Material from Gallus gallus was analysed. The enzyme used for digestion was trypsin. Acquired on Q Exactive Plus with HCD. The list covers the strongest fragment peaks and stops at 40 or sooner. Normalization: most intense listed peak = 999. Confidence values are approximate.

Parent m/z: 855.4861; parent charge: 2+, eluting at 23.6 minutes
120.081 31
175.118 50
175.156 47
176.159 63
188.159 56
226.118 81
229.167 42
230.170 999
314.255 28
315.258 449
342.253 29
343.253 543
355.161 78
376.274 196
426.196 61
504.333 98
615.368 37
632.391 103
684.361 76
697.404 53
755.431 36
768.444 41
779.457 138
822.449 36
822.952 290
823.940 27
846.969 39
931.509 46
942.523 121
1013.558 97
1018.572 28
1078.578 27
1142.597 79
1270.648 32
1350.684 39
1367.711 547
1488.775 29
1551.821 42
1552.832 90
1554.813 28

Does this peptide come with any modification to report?
Yes, the peptide has a TMT 6/10/11-plex tag on the N-terminus and a TMT 6/10/11-plex tag on K10.

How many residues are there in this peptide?
Residue count: 10.

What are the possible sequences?
(+229.16)-IPQEAYFQQK(+229.16) (99%)

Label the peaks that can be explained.
y1 = 376.274; y2 = 504.333; y3 = 632.391; y4 = 779.457; y5 = 942.523; y6 = 1013.558; y7 = 1142.597; y8 = 1270.648; y9 = 1367.711; y9++ = 684.361; b1 = 343.253; b4 = 697.404; b5 = 768.444; b6 = 931.509; b7 = 1078.578; y3-NH3 = 615.368; y9-NH3 = 1350.684; a1 = 315.258; p-NH3++ = 846.969; internal-PQ = 226.118; internal-PQE = 355.161; internal-PQEA = 426.196; imm F = 120.081; cleaved tag = 230.170

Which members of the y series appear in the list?
y1, y2, y3, y4, y5, y6, y7, y8 and y9.

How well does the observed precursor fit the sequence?
The error is +1.3 ppm relative to the theoretical m/z of 855.4850.

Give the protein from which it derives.
DENN domain containing 2D (DENND2D, A0A8V1A638), residues 508 to 517.